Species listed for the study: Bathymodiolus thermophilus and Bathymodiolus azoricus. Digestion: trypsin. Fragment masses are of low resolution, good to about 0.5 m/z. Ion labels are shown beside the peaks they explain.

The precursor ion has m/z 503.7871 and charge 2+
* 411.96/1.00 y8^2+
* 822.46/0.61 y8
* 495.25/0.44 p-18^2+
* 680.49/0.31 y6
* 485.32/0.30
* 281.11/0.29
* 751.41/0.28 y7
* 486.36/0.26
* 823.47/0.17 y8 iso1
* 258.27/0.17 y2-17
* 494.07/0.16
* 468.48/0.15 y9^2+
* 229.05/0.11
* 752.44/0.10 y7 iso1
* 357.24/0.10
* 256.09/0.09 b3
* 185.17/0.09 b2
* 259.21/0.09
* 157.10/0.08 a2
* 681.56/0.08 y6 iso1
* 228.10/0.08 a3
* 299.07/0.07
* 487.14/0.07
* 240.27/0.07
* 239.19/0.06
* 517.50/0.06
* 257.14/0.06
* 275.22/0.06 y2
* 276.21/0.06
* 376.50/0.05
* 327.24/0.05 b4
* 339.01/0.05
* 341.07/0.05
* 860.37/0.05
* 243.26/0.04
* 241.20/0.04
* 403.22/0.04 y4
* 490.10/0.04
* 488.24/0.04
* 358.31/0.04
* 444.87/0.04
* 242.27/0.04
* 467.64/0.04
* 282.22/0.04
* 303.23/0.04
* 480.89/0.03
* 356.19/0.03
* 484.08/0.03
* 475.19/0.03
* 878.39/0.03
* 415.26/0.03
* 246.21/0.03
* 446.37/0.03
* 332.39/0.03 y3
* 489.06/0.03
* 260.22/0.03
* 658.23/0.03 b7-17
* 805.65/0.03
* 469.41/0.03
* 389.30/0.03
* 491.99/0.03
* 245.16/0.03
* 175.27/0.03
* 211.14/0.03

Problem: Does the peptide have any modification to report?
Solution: Nope.

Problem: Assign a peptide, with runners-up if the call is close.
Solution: ALAAYNAGKK (prob. 99%)

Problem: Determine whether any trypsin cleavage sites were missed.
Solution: 1 in total, after K9.

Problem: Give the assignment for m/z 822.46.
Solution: The signal at m/z 822.46 corresponds to y8, namely the last 8 residues (AAYNAGKK), charge 1+.